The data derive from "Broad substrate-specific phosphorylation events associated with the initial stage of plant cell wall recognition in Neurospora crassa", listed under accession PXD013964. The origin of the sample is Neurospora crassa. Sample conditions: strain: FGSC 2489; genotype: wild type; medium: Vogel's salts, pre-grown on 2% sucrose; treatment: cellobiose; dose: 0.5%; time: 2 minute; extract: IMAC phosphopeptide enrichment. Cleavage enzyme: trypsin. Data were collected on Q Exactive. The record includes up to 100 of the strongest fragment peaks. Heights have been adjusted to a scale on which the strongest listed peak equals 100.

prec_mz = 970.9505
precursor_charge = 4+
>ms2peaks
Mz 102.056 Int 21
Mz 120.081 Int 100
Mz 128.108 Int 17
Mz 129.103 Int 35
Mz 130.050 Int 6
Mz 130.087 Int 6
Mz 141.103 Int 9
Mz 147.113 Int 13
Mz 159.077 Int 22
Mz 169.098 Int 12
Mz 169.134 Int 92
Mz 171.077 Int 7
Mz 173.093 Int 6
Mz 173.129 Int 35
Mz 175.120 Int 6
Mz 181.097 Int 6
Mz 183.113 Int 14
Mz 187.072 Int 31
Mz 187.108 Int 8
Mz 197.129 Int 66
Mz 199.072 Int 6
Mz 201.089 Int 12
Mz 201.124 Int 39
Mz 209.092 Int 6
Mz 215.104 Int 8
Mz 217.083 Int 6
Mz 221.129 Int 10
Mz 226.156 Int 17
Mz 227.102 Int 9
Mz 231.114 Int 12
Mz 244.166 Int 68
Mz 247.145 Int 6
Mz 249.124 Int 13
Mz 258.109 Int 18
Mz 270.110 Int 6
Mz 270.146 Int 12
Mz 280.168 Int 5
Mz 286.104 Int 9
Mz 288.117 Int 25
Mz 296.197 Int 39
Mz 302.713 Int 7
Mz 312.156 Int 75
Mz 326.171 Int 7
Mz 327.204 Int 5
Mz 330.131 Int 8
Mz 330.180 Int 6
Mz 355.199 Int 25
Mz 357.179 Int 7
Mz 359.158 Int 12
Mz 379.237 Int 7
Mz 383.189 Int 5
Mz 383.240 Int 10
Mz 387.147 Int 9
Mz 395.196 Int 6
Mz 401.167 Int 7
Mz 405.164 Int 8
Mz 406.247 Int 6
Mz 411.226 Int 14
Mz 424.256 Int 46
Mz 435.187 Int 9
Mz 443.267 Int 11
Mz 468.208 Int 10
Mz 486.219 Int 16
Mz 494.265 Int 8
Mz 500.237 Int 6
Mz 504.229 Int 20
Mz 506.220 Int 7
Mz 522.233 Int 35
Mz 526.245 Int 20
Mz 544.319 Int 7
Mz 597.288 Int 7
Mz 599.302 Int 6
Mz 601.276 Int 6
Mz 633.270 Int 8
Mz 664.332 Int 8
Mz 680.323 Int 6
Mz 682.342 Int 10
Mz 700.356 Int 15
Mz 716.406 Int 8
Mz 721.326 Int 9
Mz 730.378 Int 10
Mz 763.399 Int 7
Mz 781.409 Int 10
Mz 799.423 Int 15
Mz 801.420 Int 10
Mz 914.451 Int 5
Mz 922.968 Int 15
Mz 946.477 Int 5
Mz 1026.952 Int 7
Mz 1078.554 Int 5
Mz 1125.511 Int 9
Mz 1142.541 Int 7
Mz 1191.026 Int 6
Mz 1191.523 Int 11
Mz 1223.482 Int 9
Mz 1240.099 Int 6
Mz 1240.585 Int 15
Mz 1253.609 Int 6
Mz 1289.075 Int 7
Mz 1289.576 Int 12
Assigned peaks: y1 +K (147.11), y2 +P (244.17), y4 +PT(ph) (522.23), y6 +AQ (721.33), y10 (1223.48), y20^2 (1191.03), y22^2 +PV (1289.08), b2 +VT (201.12), b5 +SSE (504.23), b6 +P (601.28), b7 +V (700.36), b8 +V (799.42), b9 +F (946.48), y1-H2O (129.10), y1-NH3 (130.09), y2-H2O (226.16), y3-H3PO4 (327.20), y4-H3PO4 (424.26), y5-NH3 (633.27), y10-H3PO4 (1125.51), y11-H3PO4 (1253.61), y22-H3PO4^2 (1240.10), b2-H2O (183.11), b3-H2O (270.15), b4-H2O (357.18), b5-H2O (486.22), b7-H2O (682.34), b8-H2O (781.41), a2 (173.13), int. GEA (258.11), int. TGE-H2O (270.11), int. TGE (288.12), int. PVV (296.20), int. PVD (312.16), int. EPV (326.17), int. DVD (330.13), int. TGEA (359.16), int. SSEP (401.17), int. TSSE (405.16), int. PVDV (411.23), int. FTGE (435.19), int. PVVF (443.27), int. PVDVDA (597.29), imm(E) (102.06), imm(F) (120.08), y20^2 isotope (1191.52), y22^2 isotope (1289.58)
Best match: VTSSEPVVFTGEAPVDVDATSFFFKDEEEAQPT(ph)PK
Estimated probability: 90%
Other possibilities: none close
PTMs: phosphorylation on T33; Chemical formula: C171H255N38O63P; Calculated monoisotopic mass: 3879.7656 Da; Precursor error: +1.9 ppm; Protein: FACT complex subunit ctc-2 (ctc-2, Q8X0X6); Residues: 421-455; Residues whose order the peaks leave open: V1-T2, S3-E5, T10-A13, P14-V15, D16-K25, D26-E29, A30-Q31, P32-T33